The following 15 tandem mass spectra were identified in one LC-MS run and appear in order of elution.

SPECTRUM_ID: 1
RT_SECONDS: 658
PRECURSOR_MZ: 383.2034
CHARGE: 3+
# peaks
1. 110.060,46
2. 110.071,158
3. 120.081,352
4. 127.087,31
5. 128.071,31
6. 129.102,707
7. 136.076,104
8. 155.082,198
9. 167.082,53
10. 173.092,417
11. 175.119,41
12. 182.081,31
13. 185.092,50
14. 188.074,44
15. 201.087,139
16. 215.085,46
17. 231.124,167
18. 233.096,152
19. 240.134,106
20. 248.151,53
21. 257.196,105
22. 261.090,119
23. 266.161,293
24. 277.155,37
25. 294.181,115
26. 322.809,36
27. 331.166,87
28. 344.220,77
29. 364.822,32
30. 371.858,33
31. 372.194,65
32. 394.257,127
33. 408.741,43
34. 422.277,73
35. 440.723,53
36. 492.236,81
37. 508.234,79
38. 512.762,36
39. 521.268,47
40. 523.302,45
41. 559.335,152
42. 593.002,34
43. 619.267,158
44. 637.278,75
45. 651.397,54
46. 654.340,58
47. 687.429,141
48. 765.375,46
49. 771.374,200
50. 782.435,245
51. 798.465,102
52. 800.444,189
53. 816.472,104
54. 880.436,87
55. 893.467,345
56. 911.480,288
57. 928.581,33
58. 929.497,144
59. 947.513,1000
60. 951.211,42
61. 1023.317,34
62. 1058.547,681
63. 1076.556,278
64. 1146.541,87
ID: AEMEKHKKF [99%]
Cleavages seen: 7 of 8
Protein match: Plectin (PLEC, Q15149)
Observed mass: 1146.588 Da
Labelled peaks: [(294.181, "y2 +KF"), (422.277, "y3 +K"), (559.335, "y4 +H"), (687.429, "y5 +K"), (344.220, "y5++"), (816.472, "y6 +E"), (408.741, "y6++"), (947.513, "y7 +M"), (1076.556, "y8 +E"), (201.087, "b2 +AE"), (277.155, "y2-NH3"), (798.465, "y6-H2O"), (929.497, "y7-H2O"), (1058.547, "y8-H2O"), (173.092, "a2"), (233.096, "EM-CO internal"), (257.196, "KK internal"), (261.090, "EM internal"), (266.161, "KH internal"), (394.257, "KHK internal"), (523.302, "EKHK internal"), (110.071, "H immonium"), (120.081, "F immonium")]

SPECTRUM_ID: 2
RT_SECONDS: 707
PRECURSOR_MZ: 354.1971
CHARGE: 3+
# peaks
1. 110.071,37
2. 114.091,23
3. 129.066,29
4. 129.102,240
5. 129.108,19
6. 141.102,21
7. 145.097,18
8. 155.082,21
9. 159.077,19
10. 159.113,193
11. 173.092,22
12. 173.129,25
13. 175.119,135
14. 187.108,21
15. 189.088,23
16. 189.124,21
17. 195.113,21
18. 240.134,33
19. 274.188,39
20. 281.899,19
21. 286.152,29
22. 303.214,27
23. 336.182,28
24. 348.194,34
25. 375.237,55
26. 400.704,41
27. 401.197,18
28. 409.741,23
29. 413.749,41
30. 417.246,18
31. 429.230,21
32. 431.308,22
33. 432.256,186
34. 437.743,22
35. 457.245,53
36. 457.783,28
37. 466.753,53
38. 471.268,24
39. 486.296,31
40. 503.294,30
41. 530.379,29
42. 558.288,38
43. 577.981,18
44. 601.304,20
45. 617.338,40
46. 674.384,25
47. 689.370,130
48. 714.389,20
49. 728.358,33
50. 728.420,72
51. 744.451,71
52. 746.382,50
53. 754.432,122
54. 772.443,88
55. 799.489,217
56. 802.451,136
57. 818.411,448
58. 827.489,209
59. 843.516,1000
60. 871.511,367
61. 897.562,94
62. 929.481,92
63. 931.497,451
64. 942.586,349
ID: SVKENAGTVR [99%]
Cleavages seen: 8 of 9
Protein match: Protein pelota homolog (PELO, Q9BRX2)
Observed mass: 1059.569 Da
Labelled peaks: [(175.119, "y1 +R"), (274.188, "y2 +V"), (375.237, "y3 +T"), (432.256, "y4 +G"), (503.294, "y5 +A"), (617.338, "y6 +N"), (746.382, "y7 +E"), (437.743, "y8++ +K"), (187.108, "b2 +SV"), (558.288, "b5 +KEN"), (429.230, "y8-NH3++"), (159.113, "a2"), (348.194, "prec-H2O+++")]

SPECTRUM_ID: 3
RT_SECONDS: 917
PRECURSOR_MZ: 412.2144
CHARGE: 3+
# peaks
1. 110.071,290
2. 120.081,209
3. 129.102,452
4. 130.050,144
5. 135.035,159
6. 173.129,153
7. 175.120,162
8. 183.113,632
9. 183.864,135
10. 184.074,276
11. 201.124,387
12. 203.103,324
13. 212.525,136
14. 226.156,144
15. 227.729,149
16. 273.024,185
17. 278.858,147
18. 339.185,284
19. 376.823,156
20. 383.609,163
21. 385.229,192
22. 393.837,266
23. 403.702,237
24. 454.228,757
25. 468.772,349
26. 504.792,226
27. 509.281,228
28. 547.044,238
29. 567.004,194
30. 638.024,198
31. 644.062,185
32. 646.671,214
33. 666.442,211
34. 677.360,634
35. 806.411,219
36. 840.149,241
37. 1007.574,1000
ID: EVVTESTGKER [90%]
Cleavages seen: 4 of 10
Protein match: Transcription elongation factor SPT5 (SUPT5H, O00267)
Observed mass: 1233.621 Da
Labelled peaks: [(175.120, "y1 +R"), (677.360, "y6"), (339.185, "y6++"), (806.411, "y7 +E"), (403.702, "y7++"), (454.228, "y8++ +T"), (201.124, "a2")]

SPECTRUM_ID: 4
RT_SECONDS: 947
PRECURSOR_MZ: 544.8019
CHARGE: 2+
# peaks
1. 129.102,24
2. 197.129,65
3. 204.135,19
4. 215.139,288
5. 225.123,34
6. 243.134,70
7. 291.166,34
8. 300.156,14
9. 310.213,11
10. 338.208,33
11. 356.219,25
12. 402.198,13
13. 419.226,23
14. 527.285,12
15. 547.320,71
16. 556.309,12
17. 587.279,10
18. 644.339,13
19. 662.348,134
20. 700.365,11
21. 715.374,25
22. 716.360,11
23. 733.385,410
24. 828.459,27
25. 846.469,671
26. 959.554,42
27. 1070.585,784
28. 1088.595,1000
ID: EIIADKQSGK [99%]
Cleavages seen: 8 of 9
Protein match: Heterogeneous nuclear ribonucleoprotein A0 (HNRNPA0, Q13151)
Observed mass: 1087.589 Da
Labelled peaks: [(204.135, "y2 +GK"), (291.166, "y3 +S"), (419.226, "y4 +Q"), (547.320, "y5 +K"), (662.348, "y6 +D"), (733.385, "y7 +A"), (846.469, "y8 +I"), (959.554, "y9 +I"), (243.134, "b2 +EI"), (356.219, "b3 +I"), (129.102, "y1-H2O"), (402.198, "y4-NH3"), (644.339, "y6-H2O"), (715.374, "y7-H2O"), (716.360, "y7-NH3"), (828.459, "y8-H2O"), (225.123, "b2-H2O"), (338.208, "b3-H2O"), (215.139, "a2"), (1088.595, "prec"), (300.156, "IAD internal")]

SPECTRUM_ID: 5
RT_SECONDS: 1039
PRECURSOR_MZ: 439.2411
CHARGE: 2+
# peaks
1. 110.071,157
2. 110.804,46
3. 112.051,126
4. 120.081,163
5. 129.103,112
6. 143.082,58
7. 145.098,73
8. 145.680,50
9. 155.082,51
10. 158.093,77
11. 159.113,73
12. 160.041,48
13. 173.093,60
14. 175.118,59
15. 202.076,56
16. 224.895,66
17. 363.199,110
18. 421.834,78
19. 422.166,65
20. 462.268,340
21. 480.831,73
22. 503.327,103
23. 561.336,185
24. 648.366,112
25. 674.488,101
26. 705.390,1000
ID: ATGSVVSTR [99%]
Cleavages seen: 6 of 8
Protein match: Structural maintenance of chromosomes protein 6 (SMC6, Q96SB8)
Observed mass: 876.468 Da
Labelled peaks: [(175.118, "y1 +R"), (363.199, "y3 +ST"), (462.268, "y4 +V"), (561.336, "y5 +V"), (648.366, "y6 +S"), (705.390, "y7 +G"), (173.093, "b2 +AT"), (158.093, "y1-NH3"), (155.082, "b2-H2O"), (145.098, "a2")]

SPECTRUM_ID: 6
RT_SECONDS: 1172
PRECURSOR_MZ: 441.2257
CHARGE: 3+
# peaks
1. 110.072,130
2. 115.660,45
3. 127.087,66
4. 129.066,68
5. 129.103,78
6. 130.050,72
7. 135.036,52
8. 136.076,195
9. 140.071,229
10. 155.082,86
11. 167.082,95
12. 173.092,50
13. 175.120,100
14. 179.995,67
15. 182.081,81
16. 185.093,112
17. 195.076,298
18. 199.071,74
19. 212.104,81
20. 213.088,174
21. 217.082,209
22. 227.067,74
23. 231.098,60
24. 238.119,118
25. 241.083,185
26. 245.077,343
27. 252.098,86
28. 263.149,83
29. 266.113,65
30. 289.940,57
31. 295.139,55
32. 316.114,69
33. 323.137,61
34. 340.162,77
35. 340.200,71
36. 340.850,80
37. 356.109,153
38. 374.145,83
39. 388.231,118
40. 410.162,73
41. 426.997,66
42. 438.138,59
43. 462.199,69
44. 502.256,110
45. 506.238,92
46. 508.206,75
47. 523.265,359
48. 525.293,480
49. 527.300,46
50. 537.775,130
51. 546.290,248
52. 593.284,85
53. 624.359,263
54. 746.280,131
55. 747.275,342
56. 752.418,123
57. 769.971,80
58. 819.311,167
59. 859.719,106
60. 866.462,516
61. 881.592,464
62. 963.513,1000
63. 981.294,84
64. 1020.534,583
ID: ETAGPNQVHNVR [99%]
Cleavages seen: 9 of 11
Protein match: RAS protein activator like-3 (RASAL3, Q86YV0)
Observed mass: 1320.655 Da
Labelled peaks: [(175.120, "y1 +R"), (388.231, "y3 +NV"), (525.293, "y4 +H"), (263.149, "y4++"), (624.359, "y5 +V"), (752.418, "y6 +Q"), (866.462, "y7 +N"), (963.513, "y8 +P"), (1020.534, "y9 +G"), (340.850, "y9+++"), (546.290, "y10++ +A"), (231.098, "b2 +ET"), (502.256, "y9-NH3++"), (537.775, "y10-NH3++"), (213.088, "b2-H2O"), (127.087, "GP-CO internal"), (129.066, "AG internal"), (155.082, "GP internal"), (173.092, "TA internal"), (212.104, "PN internal"), (340.162, "PNQ internal"), (110.072, "H immonium")]

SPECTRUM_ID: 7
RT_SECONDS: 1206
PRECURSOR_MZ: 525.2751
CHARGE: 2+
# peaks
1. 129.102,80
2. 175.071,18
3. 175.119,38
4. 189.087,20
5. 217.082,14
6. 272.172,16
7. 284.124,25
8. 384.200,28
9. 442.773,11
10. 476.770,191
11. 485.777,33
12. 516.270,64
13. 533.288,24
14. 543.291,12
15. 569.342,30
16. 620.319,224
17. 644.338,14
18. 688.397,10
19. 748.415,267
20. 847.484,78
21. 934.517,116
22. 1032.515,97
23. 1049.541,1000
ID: DSVKSQMVR [99%]
Cleavages seen: 6 of 8
Protein match: Rab15 effector protein (REP15, Q6BDI9)
Observed mass: 1048.536 Da
Labelled peaks: [(175.119, "y1 +R"), (533.288, "y4 +QMV"), (620.319, "y5 +S"), (748.415, "y6 +K"), (847.484, "y7 +V"), (934.517, "y8 +S"), (284.124, "b3-H2O"), (175.071, "a2"), (516.270, "prec-H2O++"), (1049.541, "prec")]

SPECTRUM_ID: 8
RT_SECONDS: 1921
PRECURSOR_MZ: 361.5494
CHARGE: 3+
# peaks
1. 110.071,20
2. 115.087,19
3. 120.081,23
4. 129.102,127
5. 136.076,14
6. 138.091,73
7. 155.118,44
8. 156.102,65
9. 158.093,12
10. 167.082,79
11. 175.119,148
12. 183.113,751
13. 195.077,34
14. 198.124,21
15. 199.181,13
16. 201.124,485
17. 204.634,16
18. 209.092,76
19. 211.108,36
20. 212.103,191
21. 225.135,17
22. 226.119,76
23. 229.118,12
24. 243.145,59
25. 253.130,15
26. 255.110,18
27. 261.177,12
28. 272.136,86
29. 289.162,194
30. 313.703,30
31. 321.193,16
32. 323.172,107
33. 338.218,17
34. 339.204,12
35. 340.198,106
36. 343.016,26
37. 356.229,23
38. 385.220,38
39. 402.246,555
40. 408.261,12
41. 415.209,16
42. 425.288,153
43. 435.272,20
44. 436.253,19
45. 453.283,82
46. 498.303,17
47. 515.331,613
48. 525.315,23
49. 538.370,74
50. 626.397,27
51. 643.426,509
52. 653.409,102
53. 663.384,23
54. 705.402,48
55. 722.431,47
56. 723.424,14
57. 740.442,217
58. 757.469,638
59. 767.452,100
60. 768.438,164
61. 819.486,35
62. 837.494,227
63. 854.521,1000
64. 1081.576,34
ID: EVPNKIINR [99%]
Cleavages seen: 7 of 8
Protein match: Gamma-interferon-inducible protein 16 (IFI16, Q16666)
Observed mass: 1081.626 Da
Labelled peaks: [(175.119, "y1 +R"), (289.162, "y2 +N"), (402.246, "y3 +I"), (515.331, "y4 +I"), (643.426, "y5 +K"), (757.469, "y6 +N"), (854.521, "y7 +P"), (229.118, "b2 +EV"), (158.093, "y1-NH3"), (272.136, "y2-NH3"), (385.220, "y3-NH3"), (498.303, "y4-NH3"), (626.397, "y5-NH3"), (313.703, "y5-NH3++"), (740.442, "y6-NH3"), (837.494, "y7-NH3"), (211.108, "b2-H2O"), (663.384, "b6-H2O"), (201.124, "a2"), (212.103, "PN internal"), (243.145, "NK internal"), (340.198, "PNK internal"), (356.229, "NKI internal"), (453.283, "PNKI internal")]

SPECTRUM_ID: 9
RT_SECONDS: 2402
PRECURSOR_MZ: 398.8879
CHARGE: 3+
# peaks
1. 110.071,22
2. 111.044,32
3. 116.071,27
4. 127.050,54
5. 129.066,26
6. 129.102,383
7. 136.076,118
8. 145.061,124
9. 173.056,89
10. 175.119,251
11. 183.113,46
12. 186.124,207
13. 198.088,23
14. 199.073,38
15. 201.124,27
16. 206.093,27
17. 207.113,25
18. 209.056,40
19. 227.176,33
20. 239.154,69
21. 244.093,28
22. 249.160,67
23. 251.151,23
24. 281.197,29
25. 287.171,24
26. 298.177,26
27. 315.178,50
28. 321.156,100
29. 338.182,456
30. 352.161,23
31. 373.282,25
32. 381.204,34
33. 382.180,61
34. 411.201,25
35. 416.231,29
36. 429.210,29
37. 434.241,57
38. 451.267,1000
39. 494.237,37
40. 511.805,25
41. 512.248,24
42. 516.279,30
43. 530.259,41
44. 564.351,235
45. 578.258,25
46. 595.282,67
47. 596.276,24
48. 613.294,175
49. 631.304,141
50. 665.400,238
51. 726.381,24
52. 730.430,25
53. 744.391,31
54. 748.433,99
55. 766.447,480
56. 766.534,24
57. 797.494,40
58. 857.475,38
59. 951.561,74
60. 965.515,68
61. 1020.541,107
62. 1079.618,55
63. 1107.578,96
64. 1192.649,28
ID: DGAGKTTILYR [99%]
Cleavages seen: 9 of 10
Protein match: ADP-ribosylation factor-like protein 1 (ARL1, P40616)
Observed mass: 1193.642 Da
Labelled peaks: [(175.119, "y1 +R"), (338.182, "y2 +Y"), (451.267, "y3 +L"), (564.351, "y4 +I"), (665.400, "y5 +T"), (766.447, "y6 +T"), (951.561, "y8 +GK"), (511.805, "y9++ +A"), (1079.618, "y10 +G"), (173.056, "b2 +DG"), (244.093, "b3 +A"), (429.210, "b5 +GK"), (530.259, "b6 +T"), (631.304, "b7 +T"), (744.391, "b8 +I"), (857.475, "b9 +L"), (1020.541, "b10 +Y"), (321.156, "y2-NH3"), (434.241, "y3-NH3"), (748.433, "y6-H2O"), (411.201, "b5-H2O"), (512.248, "b6-H2O"), (613.294, "b7-H2O"), (726.381, "b8-H2O"), (145.061, "a2"), (129.066, "GA internal"), (186.124, "GK internal"), (227.176, "IL internal"), (287.171, "GKT internal"), (136.076, "Y immonium")]

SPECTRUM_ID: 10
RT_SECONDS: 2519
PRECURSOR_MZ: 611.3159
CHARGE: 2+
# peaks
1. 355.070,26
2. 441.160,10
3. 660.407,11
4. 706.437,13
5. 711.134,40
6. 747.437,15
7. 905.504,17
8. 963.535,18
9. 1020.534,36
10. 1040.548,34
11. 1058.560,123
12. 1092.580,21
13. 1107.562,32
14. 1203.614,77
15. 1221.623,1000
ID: EEQERVLRY [90%]
Cleavages seen: 4 of 8
Protein match: R3H domain-containing protein 4 (R3HDM4, Q96D70)
Observed mass: 1220.617 Da
Labelled peaks: [(706.437, "y5"), (963.535, "y7 +QE"), (1092.580, "y8 +E"), (1040.548, "b8"), (1221.623, "prec")]

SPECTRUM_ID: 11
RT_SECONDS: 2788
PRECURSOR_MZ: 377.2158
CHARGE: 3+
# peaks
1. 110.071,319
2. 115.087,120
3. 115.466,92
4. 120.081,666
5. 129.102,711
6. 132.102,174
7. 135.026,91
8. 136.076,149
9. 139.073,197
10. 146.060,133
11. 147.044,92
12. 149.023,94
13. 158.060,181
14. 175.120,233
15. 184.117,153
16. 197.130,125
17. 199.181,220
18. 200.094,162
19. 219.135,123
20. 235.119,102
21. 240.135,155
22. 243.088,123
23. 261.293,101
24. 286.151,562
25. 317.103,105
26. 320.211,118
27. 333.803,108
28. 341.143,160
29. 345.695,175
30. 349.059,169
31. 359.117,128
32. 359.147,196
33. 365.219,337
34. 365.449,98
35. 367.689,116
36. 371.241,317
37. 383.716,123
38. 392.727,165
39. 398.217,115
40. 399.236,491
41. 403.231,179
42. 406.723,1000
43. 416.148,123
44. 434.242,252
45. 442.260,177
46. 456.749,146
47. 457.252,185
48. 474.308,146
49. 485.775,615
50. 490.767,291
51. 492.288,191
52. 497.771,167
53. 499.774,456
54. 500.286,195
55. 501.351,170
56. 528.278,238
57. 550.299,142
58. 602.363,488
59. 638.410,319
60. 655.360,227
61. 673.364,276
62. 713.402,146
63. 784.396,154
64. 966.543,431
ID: RELEQRVSL [99%]
Cleavages seen: 7 of 8
Protein match: Serine/threonine-protein kinase TAO1 (TAOK1, Q7L7X3)
Observed mass: 1128.626 Da
Labelled peaks: [(132.102, "y1 +L"), (219.135, "y2 +S"), (474.308, "y4 +RV"), (602.363, "y5 +Q"), (286.151, "b2 +RE"), (399.236, "b3 +L"), (528.278, "b4 +E"), (406.723, "b6++ +QR"), (499.774, "b8++ +VS"), (713.402, "y6-H2O"), (490.767, "b8-H2O++"), (371.241, "a3"), (500.286, "a4")]

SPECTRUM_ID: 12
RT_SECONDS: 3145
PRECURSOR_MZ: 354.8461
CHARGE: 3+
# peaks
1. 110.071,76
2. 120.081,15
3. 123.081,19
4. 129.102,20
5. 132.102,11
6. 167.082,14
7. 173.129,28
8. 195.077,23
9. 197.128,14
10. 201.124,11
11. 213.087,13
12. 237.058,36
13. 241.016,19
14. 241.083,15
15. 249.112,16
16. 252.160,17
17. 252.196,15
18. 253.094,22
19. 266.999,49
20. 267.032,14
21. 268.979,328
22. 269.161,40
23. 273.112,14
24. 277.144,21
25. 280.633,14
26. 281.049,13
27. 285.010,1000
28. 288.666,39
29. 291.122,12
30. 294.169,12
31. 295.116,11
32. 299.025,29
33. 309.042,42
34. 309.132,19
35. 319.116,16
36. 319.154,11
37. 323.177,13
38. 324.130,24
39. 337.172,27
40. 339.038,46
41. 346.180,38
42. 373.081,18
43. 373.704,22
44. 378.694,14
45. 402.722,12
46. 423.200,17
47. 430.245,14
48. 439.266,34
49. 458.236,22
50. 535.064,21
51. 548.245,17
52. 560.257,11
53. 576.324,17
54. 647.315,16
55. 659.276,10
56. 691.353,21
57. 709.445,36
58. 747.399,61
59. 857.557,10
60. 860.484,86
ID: EEIDHAVHL [90%]
Cleavages seen: 6 of 8
Protein match: Methionine aminopeptidase 1 (METAP1, P53582)
Observed mass: 1061.516 Da
Labelled peaks: [(132.102, "y1 +L"), (269.161, "y2 +H"), (439.266, "y4 +AV"), (576.324, "y5 +H"), (288.666, "y5++"), (691.353, "y6 +D"), (346.180, "y6++"), (402.722, "y7++ +I"), (337.172, "y6-H2O++"), (458.236, "y8-H2O++"), (241.083, "b2-H2O"), (110.071, "H immonium")]

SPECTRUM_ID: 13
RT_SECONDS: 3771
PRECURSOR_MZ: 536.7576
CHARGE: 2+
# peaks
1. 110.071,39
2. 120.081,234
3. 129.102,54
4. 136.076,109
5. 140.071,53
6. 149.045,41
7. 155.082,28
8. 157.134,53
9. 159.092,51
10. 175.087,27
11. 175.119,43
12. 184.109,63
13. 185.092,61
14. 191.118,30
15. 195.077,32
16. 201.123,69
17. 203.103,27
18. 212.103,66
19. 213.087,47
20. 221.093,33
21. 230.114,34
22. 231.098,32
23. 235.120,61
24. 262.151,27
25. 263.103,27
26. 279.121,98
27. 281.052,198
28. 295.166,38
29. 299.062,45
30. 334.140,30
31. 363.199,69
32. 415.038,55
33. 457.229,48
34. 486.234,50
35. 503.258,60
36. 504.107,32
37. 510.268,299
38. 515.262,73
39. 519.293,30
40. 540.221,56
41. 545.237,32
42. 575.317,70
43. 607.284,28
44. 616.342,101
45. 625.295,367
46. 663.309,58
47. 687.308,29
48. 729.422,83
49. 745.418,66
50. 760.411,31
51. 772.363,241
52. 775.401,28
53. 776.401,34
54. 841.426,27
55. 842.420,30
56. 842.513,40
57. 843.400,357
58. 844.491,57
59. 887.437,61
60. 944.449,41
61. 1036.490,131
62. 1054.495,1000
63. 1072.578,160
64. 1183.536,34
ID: QTAFDFTSR [99%]
Cleavages seen: 8 of 8
Protein match: LLGL scribble cell polarity complex component 2 (LLGL2, Q6P1M3)
Observed mass: 1071.501 Da
Labelled peaks: [(175.119, "y1 +R"), (262.151, "y2 +S"), (363.199, "y3 +T"), (510.268, "y4 +F"), (625.295, "y5 +D"), (772.363, "y6 +F"), (843.400, "y7 +A"), (944.449, "y8 +T"), (230.114, "b2 +QT"), (607.284, "y5-H2O"), (212.103, "b2-H2O"), (213.087, "b2-NH3"), (545.237, "b5-H2O"), (334.140, "AFD internal"), (120.081, "F immonium")]

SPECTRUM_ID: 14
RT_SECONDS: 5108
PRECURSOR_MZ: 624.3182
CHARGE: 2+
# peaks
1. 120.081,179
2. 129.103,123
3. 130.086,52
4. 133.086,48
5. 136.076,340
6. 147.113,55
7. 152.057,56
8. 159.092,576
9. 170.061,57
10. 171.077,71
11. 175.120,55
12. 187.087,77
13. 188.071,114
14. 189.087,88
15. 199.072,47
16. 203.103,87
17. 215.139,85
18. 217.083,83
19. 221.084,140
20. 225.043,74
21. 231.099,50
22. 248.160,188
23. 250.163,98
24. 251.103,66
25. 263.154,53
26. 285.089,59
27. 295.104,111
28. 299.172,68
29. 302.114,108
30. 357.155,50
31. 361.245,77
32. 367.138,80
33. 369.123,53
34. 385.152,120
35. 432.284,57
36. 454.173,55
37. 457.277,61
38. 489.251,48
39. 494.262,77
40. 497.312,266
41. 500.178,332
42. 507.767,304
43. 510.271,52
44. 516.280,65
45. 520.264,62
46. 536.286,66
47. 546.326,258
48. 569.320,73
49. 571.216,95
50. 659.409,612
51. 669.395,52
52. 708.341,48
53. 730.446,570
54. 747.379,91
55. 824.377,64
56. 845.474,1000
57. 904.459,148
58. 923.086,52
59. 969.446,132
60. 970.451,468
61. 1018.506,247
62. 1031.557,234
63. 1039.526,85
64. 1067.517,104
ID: ESWDALNAITK [99%]
Cleavages seen: 9 of 10
Protein match: Stalled ribosome sensor GCN1 (GCN1, Q92616)
Observed mass: 1246.622 Da
Labelled peaks: [(147.113, "y1 +K"), (248.160, "y2 +T"), (361.245, "y3 +I"), (432.284, "y4 +A"), (546.326, "y5 +N"), (659.409, "y6 +L"), (730.446, "y7 +A"), (845.474, "y8 +D"), (1031.557, "y9 +W"), (516.280, "y9++"), (217.083, "b2 +ES"), (129.103, "y1-H2O"), (130.086, "y1-NH3"), (507.767, "y9-NH3++"), (199.072, "b2-H2O"), (385.152, "b3-H2O"), (500.178, "b4-H2O"), (571.216, "b5-H2O"), (189.087, "a2"), (215.139, "IT internal"), (299.172, "ALN internal"), (302.114, "WD internal"), (159.092, "W immonium")]

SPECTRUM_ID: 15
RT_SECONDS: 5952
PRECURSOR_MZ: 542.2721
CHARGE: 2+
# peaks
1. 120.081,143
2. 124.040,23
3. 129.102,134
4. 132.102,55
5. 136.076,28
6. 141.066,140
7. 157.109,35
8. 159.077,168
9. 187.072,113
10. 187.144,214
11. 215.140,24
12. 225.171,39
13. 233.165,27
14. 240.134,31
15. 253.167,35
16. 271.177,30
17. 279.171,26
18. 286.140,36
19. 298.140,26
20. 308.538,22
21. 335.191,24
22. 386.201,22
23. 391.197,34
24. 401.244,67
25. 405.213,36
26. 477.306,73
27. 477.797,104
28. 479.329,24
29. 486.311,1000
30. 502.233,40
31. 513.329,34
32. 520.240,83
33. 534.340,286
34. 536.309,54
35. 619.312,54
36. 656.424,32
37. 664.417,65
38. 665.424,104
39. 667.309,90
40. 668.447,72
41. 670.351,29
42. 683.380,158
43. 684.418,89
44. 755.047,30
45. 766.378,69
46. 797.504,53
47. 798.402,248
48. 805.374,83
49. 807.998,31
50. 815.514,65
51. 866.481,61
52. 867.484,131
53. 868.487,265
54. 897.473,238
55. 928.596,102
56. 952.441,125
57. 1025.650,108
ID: GEVDFKEFI [99%]
Cleavages seen: 6 of 8
Observed mass: 1082.530 Da
Labelled peaks: [(132.102, "y1 +I"), (279.171, "y2 +F"), (536.309, "y4 +KE"), (683.380, "y5 +F"), (798.402, "y6 +D"), (897.473, "y7 +V"), (187.072, "b2 +GE"), (286.140, "b3 +V"), (805.374, "b7"), (952.441, "b8 +F"), (391.197, "y6-NH3++"), (159.077, "a2"), (405.213, "FKE internal"), (520.240, "DFKE internal"), (120.081, "F immonium")]

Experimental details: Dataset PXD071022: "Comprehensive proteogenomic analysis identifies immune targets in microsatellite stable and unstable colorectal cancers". The sample is from Homo sapiens. Recorded for this sample: material: primary tumor tissue (colon); clinical group: colorectal adenocarcinoma; extract: HLA class I peptides (W6/32 immunoprecipitation). Protease: none. Instrument = Orbitrap Ascend.